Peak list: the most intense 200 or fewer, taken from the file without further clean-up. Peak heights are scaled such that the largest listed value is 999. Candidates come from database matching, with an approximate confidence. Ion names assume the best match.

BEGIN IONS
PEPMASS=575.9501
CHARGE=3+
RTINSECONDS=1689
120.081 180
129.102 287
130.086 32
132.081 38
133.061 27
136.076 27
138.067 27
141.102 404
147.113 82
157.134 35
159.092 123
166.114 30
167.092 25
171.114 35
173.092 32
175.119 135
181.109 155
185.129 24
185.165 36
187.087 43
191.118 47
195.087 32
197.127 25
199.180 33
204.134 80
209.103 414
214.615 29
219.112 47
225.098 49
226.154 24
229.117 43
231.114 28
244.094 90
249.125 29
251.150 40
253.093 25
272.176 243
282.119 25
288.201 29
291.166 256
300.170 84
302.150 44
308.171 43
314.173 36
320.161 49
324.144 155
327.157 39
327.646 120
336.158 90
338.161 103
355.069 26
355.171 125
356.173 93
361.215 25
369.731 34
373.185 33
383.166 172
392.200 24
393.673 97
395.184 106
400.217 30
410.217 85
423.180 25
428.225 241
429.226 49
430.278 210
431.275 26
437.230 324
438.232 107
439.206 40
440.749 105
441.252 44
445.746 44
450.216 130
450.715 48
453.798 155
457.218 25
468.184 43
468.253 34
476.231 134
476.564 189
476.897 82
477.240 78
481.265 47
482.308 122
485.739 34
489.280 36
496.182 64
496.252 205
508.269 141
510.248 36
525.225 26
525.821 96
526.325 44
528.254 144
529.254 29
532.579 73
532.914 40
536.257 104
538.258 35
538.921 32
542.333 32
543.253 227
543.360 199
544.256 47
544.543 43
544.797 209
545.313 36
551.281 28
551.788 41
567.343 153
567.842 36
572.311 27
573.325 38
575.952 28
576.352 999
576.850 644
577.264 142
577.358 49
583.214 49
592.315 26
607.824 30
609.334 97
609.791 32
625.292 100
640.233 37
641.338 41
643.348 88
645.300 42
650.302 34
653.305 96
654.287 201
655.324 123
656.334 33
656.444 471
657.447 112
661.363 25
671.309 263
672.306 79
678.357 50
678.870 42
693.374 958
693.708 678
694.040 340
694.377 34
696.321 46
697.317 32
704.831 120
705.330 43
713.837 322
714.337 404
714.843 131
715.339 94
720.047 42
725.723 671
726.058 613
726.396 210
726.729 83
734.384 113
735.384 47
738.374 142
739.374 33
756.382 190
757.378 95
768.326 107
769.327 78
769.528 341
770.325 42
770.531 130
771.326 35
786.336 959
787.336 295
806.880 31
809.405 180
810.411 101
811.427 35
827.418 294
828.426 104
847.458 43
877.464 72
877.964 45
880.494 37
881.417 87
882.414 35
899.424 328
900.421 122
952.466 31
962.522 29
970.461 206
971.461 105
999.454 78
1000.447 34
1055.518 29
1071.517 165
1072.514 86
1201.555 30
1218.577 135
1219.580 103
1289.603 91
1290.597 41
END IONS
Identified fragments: 786.336 y7 | 209.103 internal HA | 714.337 y13++ 13C | 899.424 y8 | 437.230 b3 | 713.837 y13++ | 787.336 y7 13C | 827.418 b7 | 129.102 y1-H2O | 671.309 y6 | 291.166 y3 | 272.176 a2 | 428.225 y4 | 543.253 y5 | 970.461 y9 | 654.287 y6-NH3 | 756.382 b6 | 476.564 y13+++ 13C | 809.405 b7-H2O | 120.081 immonium F | 1071.517 y10 | 324.144 internal WH | 181.109 internal HA-CO | 738.374 b6-H2O | 508.269 b4 | 1218.577 y11 | 476.231 y13+++ | 714.843 y13++ 13C2 | 450.216 y8++ | 159.092 immonium W | 900.421 y8 13C | 704.831 y13-H2O++ | 327.646 y6-NH3++ | 438.232 b3 13C | 768.326 y7-H2O | 395.184 internal WHA | 971.461 y9 13C | 536.257 y10++ | 828.426 b7 13C | 1219.580 y11 13C | 810.411 b7-H2O 13C | 393.673 y7++ | 653.305 y6-H2O | 715.339 y13++ 13C3 | 356.173 internal HAF | 1289.603 y12 | 336.158 y6++ | 244.094 internal DQ | 881.417 y8-H2O | 1072.514 y10 13C | 410.217 y4-H2O | 300.170 b2 | 147.113 y1 | 476.897 y13+++ 13C2 | 204.134 y2 | 672.306 y6 13C | 769.327 y7-H2O 13C | 496.182 internal DQDH | 320.161 internal AFT | 225.098 internal HS | 429.226 y4 13C | 450.715 y8++ 13C | 219.112 internal AF | 544.256 y5 13C | 191.118 internal AF-CO | 302.150 internal AFT-H2O | 705.330 y13-H2O++ 13C | 229.117 internal LD | 468.184 internal QDHS | 770.325 y7-H2O 13C2 | 645.300 y12++ | 1290.597 y12 13C | 327.157 y6-H2O++ | 882.414 y8-H2O 13C | 157.134 internal AL-CO | 538.258 y14+++ | 771.326 y7-H2O 13C3 | 485.739 y9++ | 739.374 b6-H2O 13C | 173.092 internal TA | 130.086 y1-NH3 | 609.791 y11++ | 806.880 y14++ | 1201.555 y11-NH3 | 249.125 internal FT | 1055.518 b9 | 214.615 y4++ | 231.114 internal FT-H2O | 575.952 p+++ | 457.218 internal HAFT | 253.093 internal DH | 282.119 internal HSG | 185.129 internal AL
Ranked matches: {"IWHAFTALDQDHSGK": "near certain"}
PTMs: none
Chemical formula: C78H112N22O23
Mass error: +0.8 ppm
Intensity explained: 48%
Bonds covered: 14 of 14
Species: Homo sapiens
Measured neutral mass: 1724.828 Da
Residues the ladder does not order: none
Likely interfering peptide: TSGHLLLGVVR (2+, m/z 576.35): 175.119 y1 | 383.166 b4 | 430.278 y4 | 496.252 b5 | 543.360 y5 | 609.334 b6 | 656.444 y6 | 769.528 y7

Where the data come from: Sample: Homo sapiens. The sample: run type: fraction series; strain: Hep3B; material: cells; health: hepatocellular carcinoma; method: Q Exactive, data-dependent LC-MS/MS; fraction: fraction 15. Which fragmentation method? HCD.